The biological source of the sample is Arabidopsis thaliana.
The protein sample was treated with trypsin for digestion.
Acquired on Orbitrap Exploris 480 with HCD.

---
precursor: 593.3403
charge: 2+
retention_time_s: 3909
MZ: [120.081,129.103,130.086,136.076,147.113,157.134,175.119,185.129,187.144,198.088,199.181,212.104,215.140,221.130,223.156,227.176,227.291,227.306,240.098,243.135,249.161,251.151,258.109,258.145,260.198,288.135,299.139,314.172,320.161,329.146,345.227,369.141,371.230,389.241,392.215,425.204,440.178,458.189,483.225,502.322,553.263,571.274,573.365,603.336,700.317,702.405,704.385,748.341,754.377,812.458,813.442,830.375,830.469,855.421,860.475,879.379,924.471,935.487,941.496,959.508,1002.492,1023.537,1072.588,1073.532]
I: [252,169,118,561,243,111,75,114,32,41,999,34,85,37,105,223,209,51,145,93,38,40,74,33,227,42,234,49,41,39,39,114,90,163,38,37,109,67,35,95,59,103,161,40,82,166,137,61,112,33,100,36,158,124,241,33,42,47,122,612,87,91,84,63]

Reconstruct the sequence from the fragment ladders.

Precursor (2+) at m/z 593.3403: neutral mass 1184.666 Da.

y series (read from the C-terminus; start 19.018, water plus a proton):
y1 147.113: +128.095 = K
y2 260.198: +113.085 = L/I
y3 389.241: +129.043 = E
y4 502.322: +113.081 = L/I
y5 573.365: +71.043 = A
y6 702.405: +129.040 = E
y7 830.469: +128.064 = Q
y8 959.508: +129.039 = E
y9 1072.588: +113.080 = L/I
From the last y ion up to MH+: 113.09 = L/I

matched_peptide = LIEQEAIELK; calculated_mass = 1184.665 Da. These steps cannot tell L from I.

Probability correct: 0.99
Fragment assignments: 129.103 is y(1)-H2O+ | 130.086 is y(1)-NH3+ | 147.113 is y(1)+ | 157.134 is internal AI-CO | 185.129 is internal AI | 199.181 is a(2)+ | 215.140 is internal IE-CO | 227.176 is b(2)+ | 240.098 is internal EQ-H2O | 243.135 is internal IE | 258.109 is internal EQ | 260.198 is y(2)+ | 314.172 is internal EAI | 329.146 is internal QEA | 371.230 is y(3)-H2O+ | 389.241 is y(3)+ | 458.189 is internal EQEA | 502.322 is y(4)+ | 573.365 is y(5)+ | 702.405 is y(6)+ | 812.458 is y(7)-H2O+ | 813.442 is y(7)-NH3+ | 830.469 is y(7)+ | 941.496 is y(8)-H2O+ | 959.508 is y(8)+ | 1072.588 is y(9)+